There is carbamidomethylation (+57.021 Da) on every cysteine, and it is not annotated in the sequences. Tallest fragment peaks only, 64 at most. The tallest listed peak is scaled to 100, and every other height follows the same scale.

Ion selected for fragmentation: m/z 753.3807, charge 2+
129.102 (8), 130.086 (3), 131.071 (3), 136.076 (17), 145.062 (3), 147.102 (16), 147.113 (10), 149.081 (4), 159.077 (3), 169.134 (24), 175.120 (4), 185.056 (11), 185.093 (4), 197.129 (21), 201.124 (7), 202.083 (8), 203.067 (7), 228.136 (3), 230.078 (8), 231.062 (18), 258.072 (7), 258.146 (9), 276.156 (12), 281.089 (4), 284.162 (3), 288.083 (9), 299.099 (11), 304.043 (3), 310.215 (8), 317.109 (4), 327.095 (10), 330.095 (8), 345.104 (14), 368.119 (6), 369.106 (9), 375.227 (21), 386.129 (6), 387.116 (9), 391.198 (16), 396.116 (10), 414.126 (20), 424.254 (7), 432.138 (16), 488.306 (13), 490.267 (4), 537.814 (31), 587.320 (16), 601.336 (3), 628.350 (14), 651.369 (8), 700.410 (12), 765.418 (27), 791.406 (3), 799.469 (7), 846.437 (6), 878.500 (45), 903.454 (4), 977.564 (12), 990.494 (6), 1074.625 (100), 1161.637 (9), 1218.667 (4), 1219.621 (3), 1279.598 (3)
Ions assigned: 147.113 y1 +K | 276.156 y2 +E | 375.227 y3 +V | 488.306 y4 +I | 651.369 y5 +Y | 765.418 y6 +N | 878.500 y7 +I | 977.564 y8 +V | 1074.625 y9 +P | 537.814 y9++ | 1161.637 y10 +S | 1218.667 y11 +G | 231.062 b2 +DD | 288.083 b3 +G | 345.104 b4 +G | 432.138 b5 +S | 129.102 y1-H2O | 130.086 y1-NH3 | 258.146 y2-H2O | 601.336 y11-NH3++ | 327.095 b4-H2O | 414.126 b5-H2O | 203.067 a2 | 317.109 a4 | 145.062 internal-GS | 169.134 internal-PV-CO | 185.093 internal-SP | 197.129 internal-PV | 202.083 internal-GGS | 228.136 internal-IN | 230.078 internal-DGG | 284.162 internal-SPV | 310.215 internal-PVI | 391.198 internal-INY | 424.254 internal-PVIN | 490.267 internal-VINY | 587.320 internal-PVINY | 136.076 imm(Y)
Putative peptide: DDGGSPVINYIVEK
P(correct): 99%
Formula: C66H104N16O24
Theoretical neutral mass: 1504.7409 Da
Mass error: +3.9 ppm
Share of listed intensity explained: 75%
Backbone bonds with an ion: 12 of 13
Species: Mus musculus

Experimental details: The sample was obtained from Mus musculus. NHS-EZ-LINK biotin-labeled matrix pulled down with streptavidin; FASP digestion with Lys-C and trypsin; nano-LC C18 (HSS T3, 105 min gradient) on Q Exactive HF, data-dependent top 10, label-free quantification. Enzyme used for proteolysis: trypsin. Spectra were acquired by HCD fragmentation; the instrument was Q Exactive HF.